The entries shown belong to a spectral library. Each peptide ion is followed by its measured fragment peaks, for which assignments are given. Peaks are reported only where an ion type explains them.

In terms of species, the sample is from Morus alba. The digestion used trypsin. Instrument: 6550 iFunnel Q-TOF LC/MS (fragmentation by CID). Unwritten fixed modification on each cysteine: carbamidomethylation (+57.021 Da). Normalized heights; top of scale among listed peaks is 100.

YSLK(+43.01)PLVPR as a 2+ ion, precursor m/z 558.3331
72.079 23 immonium V
86.095 61 immonium L/I
223.105 35 a(2)
272.172 43 y(2)
291.192 26 y(5)^2
346.176 9 b(3)-18
364.182 12 b(3)
433.280 35 y(7)^2
535.291 30 b(4)
581.375 100 y(5)
752.477 24 y(6)
848.533 11 y(7)-17
Reliability: 0.90

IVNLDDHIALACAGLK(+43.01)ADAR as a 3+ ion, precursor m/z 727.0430
72.079 26 immonium V
86.095 100 immonium L/I
185.161 11 a(2)
213.159 24 b(2)
243.143 11 internal K(+43.01)A
246.154 15 y(2)
361.178 10 y(3)
387.217 23 y(7)^2
432.217 44 y(4)
496.263 9 b(9)^2
586.292 25 y(5)-17
588.320 8 b(11)^2
603.317 41 y(5)
756.393 10 y(7)-17
773.424 29 y(7)
844.465 17 y(8)
983.989 9 y(18)^2
987.472 8 y(9)-17
991.512 12 b(9)
1004.485 9 y(9)
1104.596 10 b(10)
1175.634 10 b(11)
Reliability: 0.90